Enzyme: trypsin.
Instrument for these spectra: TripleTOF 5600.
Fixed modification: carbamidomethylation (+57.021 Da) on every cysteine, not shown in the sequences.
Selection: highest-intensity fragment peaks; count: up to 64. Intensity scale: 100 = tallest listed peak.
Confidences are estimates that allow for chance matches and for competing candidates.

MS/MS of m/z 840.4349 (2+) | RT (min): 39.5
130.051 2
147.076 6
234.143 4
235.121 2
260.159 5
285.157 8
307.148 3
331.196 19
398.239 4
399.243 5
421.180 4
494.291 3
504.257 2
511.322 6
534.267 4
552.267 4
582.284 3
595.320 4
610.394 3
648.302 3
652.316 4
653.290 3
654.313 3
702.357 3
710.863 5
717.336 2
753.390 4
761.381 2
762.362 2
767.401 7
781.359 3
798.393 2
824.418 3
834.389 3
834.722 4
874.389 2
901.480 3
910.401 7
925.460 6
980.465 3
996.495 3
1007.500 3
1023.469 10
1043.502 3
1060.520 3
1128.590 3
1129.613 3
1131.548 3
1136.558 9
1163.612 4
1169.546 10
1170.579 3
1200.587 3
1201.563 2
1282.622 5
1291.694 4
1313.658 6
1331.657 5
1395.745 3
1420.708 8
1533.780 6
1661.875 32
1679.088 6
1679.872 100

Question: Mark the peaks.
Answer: 147.076 (y1); 260.159 (y2); 834.389 (y7); 1169.546 (y10); 1282.622 (y11); 285.157 (b3); 398.239 (b4); 511.322 (b5); 1163.612 (b11); 1420.708 (b13); 710.863 (b13^2+); 1533.780 (b14); 767.401 (b14^2+); 130.051 (y1-17); 494.291 (b5-17); 702.357 (b13-17^2+); 1679.872 (precursor); 653.290 (PHTTTD internal)

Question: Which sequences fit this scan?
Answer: NGLLLPHTTTDQELQ - secure, 99%

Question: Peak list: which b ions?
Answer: b3, b4, b5, b11, b13 and b14.